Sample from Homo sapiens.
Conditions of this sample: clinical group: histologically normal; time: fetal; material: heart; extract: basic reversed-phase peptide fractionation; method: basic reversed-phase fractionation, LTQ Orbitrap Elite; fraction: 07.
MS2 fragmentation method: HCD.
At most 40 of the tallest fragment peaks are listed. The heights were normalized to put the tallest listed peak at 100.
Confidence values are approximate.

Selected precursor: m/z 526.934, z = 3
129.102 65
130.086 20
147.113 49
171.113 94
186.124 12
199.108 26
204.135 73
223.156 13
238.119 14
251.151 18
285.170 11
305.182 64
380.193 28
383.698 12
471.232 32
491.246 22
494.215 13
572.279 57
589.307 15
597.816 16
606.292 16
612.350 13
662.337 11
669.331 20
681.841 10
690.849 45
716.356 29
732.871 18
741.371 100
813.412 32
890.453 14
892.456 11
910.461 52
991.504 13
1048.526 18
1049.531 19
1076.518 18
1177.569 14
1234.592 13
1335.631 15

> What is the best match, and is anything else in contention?
PTGEQRPPPQGETGK [confident, 99%]

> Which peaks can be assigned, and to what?
* 147.11 = y1+
* 204.14 = y2+
* 305.18 = y3+
* 491.25 = y5+
* 716.36 = y7+
* 813.41 = y8+
* 910.46 = y9+
* 597.82 = y11++
* 662.34 = y12++
* 690.85 = y13++
* 741.37 = y14++
* 199.11 = b2+
* 669.33 = b6+
* 383.70 = b7++
* 129.10 = y1-H2O+
* 130.09 = y1-NH3+
* 186.12 = y2-H2O+
* 892.46 = y9-H2O+
* 1049.53 = y10-NH3+
* 589.31 = y11-NH3++
* 681.84 = y13-H2O++
* 238.12 = b3-H2O+
* 171.11 = a2+
* 285.17 = internal QR
* 380.19 = internal PPQG
* 471.23 = internal GEQR
* 606.29 = internal PPPQGE

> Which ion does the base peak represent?
The ion y14++ accounts for m/z 741.371: the last 14 residues (TGEQRPPPQGETGK), charge 2+.